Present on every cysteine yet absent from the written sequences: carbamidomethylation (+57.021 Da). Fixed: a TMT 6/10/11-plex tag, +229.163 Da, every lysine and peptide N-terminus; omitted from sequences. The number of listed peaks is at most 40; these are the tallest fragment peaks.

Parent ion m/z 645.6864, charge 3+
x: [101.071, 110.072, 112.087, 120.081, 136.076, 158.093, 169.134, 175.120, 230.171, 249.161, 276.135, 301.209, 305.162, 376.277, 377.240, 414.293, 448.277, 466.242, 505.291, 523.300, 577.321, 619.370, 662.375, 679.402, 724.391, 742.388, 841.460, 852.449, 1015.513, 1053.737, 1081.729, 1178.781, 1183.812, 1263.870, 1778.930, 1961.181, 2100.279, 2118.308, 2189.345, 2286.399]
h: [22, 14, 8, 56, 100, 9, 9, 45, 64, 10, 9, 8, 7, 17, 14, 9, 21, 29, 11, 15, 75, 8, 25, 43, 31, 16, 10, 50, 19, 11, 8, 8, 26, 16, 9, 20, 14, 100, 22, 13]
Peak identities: 175.120 [y1 +R], 679.402 [y6], 377.240 [b1 +F], 448.277 [b2 +A], 577.321 [b3 +E], 724.391 [b4 +F], 852.449 [b5 +Q], 1015.513 [b6 +Y], 158.093 [y1-NH3], 662.375 [y6-NH3], 276.135 [internal FQ], 505.291 [internal PGPPR], 101.071 [imm Q], 112.087 [imm R-NH3], 120.081 [imm F], 136.076 [imm Y], 230.171 [whole tag]
Match: FAEFQYLQPGPPRR [confident]
Modified residues: only the fixed ones; Calculated mass: 1934.0366 Da; Precursor error: +0.4 ppm; Share of listed intensity explained: 60%

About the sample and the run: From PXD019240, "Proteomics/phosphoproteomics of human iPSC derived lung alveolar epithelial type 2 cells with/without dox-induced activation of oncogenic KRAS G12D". In terms of species, the sample is from Homo sapiens. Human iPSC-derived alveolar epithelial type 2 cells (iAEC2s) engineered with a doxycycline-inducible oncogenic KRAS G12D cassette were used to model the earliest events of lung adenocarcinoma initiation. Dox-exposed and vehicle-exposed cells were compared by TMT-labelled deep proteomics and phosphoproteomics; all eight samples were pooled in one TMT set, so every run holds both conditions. Conditions of this sample: strain: iPSC line with NKX2-1 GFP and SFTPC tdTomato reporters; material: iPSC-derived alveolar epithelial type 2 cells; genotype: doxycycline-inducible KRAS G12D in AAVS1; extract: whole proteome; tmt mix: doxycycline vs vehicle. Proteins were cut into peptides with trypsin. Instrument used: Q Exactive HF-X. The peak lists were processed by MaxQuant, which moves fragments of known charge to their 1+ m/z.